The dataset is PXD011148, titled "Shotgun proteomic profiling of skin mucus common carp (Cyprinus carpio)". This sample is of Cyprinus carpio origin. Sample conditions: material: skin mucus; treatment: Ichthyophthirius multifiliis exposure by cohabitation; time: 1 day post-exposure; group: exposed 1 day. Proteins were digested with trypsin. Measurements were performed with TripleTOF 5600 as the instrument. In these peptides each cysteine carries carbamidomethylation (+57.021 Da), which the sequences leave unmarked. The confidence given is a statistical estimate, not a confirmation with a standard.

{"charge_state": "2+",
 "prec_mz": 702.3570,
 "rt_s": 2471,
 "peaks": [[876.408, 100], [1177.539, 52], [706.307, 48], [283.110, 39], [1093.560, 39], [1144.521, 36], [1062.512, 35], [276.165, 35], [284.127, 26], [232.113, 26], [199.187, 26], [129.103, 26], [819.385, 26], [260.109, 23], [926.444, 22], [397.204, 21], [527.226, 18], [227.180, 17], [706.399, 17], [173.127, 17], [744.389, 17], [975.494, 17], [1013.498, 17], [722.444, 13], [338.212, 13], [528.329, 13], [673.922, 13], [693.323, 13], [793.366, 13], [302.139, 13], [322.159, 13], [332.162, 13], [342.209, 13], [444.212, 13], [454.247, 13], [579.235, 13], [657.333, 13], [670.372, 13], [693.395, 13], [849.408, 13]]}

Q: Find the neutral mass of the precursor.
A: Taking the proton mass 1.00728 off the m/z and then multiplying by 2 gives 1402.699 Da.

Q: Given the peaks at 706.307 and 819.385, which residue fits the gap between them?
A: The spacing comes out at 113.078. That corresponds to leucine or isoleucine (L/I), residue mass 113.084.

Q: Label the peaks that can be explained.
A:
276.165 → y2
706.307 → y6
819.385 → y7
876.408 → y8
1062.512 → y10
1177.539 → y11
342.209 → b3
1013.498 → b10

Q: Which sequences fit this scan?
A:
1. ILDSVGIEADDTR, probability 99%